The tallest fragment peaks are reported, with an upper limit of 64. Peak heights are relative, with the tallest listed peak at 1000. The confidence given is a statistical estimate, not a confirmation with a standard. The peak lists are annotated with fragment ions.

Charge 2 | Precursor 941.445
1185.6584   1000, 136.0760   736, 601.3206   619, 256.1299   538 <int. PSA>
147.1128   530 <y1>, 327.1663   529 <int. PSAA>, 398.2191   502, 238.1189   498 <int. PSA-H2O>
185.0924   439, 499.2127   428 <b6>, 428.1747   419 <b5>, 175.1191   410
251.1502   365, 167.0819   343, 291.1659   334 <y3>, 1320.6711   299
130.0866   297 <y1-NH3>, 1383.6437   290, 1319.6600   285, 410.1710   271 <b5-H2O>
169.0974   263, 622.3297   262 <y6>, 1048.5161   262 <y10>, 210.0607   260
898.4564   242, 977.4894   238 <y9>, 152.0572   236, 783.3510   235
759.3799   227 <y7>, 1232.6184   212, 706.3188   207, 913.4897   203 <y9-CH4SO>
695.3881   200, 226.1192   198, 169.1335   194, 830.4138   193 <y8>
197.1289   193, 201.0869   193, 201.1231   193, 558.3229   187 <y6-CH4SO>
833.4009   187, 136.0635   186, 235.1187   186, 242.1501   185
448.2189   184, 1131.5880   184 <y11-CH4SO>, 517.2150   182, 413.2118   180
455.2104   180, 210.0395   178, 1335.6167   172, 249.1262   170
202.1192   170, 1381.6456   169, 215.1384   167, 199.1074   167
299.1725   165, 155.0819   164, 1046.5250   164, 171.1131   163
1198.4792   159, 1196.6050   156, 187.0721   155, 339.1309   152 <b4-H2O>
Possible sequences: {"GDPSAASTFAFAHAM[Oxidation]IGSK": "98%"}
Molecular formula: C82H124N22O27S | Theoretical neutral mass: 1880.8727 Da | Matched intensity: 33% | Protein match: FIS1-related protein fis-2 (fis-2, Q6AHP8) | Location: 30-48 | Order not fixed by the main ion series: G1-A5, S7-F9, A14-I16, G17-S18

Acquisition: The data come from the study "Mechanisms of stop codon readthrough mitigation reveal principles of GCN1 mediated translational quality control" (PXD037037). The study covers Caenorhabditis elegans and Homo sapiens. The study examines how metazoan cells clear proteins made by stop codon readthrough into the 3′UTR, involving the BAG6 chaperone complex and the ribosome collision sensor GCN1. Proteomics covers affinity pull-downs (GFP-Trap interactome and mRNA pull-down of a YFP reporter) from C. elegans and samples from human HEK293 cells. Peptides were generated by digestion with trypsin. Fragmentation was carried out by HCD, with Q Exactive HF as the instrument.